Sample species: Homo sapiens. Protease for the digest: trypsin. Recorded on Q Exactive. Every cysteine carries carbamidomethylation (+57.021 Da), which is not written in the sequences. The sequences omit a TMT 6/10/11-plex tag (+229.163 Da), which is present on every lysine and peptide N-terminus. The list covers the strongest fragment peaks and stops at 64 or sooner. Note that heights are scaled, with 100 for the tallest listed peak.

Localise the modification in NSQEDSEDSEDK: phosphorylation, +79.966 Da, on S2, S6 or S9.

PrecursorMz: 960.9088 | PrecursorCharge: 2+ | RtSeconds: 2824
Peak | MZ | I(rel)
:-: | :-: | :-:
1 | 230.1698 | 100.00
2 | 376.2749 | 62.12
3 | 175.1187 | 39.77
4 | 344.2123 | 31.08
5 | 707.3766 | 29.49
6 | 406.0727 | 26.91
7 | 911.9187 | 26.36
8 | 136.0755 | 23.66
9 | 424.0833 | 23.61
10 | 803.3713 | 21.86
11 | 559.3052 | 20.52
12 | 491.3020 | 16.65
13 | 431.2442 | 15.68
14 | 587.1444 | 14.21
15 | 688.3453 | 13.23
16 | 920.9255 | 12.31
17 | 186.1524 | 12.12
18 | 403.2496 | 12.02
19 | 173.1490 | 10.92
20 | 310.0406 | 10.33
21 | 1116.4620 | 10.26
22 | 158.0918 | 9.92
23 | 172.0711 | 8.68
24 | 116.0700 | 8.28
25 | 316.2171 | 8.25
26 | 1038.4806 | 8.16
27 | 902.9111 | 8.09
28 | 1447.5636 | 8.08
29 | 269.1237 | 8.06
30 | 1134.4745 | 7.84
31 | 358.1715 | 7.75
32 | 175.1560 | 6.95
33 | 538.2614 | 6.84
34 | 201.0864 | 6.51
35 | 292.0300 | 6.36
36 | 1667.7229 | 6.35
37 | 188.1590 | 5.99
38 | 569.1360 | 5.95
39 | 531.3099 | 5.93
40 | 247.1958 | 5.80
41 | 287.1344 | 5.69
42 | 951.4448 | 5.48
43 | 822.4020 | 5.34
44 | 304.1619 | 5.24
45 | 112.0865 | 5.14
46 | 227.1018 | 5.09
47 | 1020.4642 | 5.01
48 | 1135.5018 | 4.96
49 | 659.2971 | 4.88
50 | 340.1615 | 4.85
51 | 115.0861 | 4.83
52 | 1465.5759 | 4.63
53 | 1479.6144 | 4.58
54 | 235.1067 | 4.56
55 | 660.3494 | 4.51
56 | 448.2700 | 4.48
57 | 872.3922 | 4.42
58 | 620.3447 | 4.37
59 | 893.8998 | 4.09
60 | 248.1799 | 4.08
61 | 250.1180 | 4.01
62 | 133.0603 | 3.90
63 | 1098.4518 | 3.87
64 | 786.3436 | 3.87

Fits S6, not S9: y4 at 707.3766, y5 at 822.4020 and y6 at 951.4448. On the basis of b2 at 431.2442, b3 at 559.3052 and b5 at 803.3713, the site that fits is S6, not S2. Position of the modification: S6. Written out: NSQEDS[Phospho]EDSEDK.

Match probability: 0.99
Marked peaks:
230.17  tag ion
316.22  a1
344.21  b1
376.27  y1
403.25  a2
431.24  b2
491.30  y2
531.31  a3
559.31  b3
620.34  y3
660.35  a4
688.35  b4
707.38  y4
786.34  b5-NH3
803.37  b5
822.40  y5
872.39  b6-H3PO4
911.92  p-H3PO4++
951.44  y6
1020.46  y7-H3PO4
1116.46  b8-H3PO4
1135.50  y8-H3PO4
1447.56  b11-H3PO4
1479.61  y11-H3PO4